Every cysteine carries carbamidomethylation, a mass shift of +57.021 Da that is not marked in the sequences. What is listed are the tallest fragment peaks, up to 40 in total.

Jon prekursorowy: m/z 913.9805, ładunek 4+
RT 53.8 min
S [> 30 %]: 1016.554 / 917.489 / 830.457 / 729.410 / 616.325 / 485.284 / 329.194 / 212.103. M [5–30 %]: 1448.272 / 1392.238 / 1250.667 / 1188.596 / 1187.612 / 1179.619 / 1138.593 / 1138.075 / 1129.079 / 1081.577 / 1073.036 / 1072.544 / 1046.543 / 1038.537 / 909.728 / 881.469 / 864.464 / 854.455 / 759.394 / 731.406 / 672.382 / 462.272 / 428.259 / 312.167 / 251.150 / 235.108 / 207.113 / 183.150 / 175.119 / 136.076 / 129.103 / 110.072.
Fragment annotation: y1 +R 175.119, y3 +PG 329.194, y4 +V 428.259, y5 +G 485.284, y6 +M 616.325, y7 +L 729.410, y8 +T 830.457, y9 +S 917.489, y10 +V 1016.554, y11 +Y 1179.619, y12 +A 1250.667, b11 1187.612, b21^2+ 1138.075, y3-17 312.167, b8-18 854.455, b21-18^2+ 1129.079, prec-17^4+ 909.728, int(AY-28) 207.113, int(PN) 212.103, int(AY) 235.108, int(IH) 251.150, int(KAYV) 462.272, int(PNPIHL) 672.382, Imm-H 110.072, Imm-Y 136.076
Candidate: EAPNPIHLTVDTSLQNGRMSIKAYVSTLMGVPGR
Probability: 0.90
Calculated mass: 3651.8865 Da | Error: +1.7 ppm | Share of listed intensity explained: 82% | Organism: Homo sapiens | Observed mass: 3651.893 Da | Order not fixed by the main ion series: E1-D11, T12-I21, P32-G33

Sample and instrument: The sample material stems from Homo sapiens. Digestion of the proteins employed trypsin. Fragmented using HCD.